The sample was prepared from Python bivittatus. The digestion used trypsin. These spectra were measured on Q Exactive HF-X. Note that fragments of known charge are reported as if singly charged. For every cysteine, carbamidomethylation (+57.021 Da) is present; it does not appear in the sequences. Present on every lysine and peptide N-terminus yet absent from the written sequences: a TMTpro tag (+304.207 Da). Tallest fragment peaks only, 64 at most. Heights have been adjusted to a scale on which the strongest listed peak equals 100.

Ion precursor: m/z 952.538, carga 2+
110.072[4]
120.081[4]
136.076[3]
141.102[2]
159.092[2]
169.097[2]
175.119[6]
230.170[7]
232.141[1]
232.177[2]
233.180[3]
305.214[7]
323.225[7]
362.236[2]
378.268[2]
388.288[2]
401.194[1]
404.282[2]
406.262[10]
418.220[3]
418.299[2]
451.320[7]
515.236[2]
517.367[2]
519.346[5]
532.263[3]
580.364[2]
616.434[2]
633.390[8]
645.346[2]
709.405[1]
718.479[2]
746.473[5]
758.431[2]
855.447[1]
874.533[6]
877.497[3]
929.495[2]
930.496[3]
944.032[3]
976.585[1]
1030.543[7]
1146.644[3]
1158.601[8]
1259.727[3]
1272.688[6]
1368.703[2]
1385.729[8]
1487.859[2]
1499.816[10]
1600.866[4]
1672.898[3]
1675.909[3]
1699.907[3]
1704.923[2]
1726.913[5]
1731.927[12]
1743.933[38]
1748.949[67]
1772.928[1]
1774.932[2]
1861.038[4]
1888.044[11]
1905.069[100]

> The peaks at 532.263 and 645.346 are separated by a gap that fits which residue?
The residue mass of leucine or isoleucine (L/I) is 113.084, which matches the gap of 113.083.

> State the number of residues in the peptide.
Number of residues: 14.

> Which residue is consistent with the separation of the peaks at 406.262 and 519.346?
Gap: 113.084 | Match: leucine or isoleucine (L/I) | Residue mass: 113.084

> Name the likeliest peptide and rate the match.
TLNLQTGNLLNWGR
Confidence: very strong, 99%

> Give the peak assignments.
175.119 y1 | 232.141 y2 | 418.220 y3 | 532.263 y4 | 645.346 y5 | 758.431 y6 | 929.495 y8 | 1030.543 y9 | 1158.601 y10 | 1385.729 y12 | 406.262 b1 | 519.346 b2 | 633.390 b3 | 746.473 b4 | 874.533 b5 | 1146.644 b8 | 1259.727 b9 | 401.194 y3-NH3 | 515.236 y4-NH3 | 855.447 y7-NH3 | 1368.703 y12-NH3 | 378.268 a1 | 718.479 a4 | 944.032 p-NH3++ | 159.092 immonium W | 305.214 cleaved tag | 930.496 y8 M+1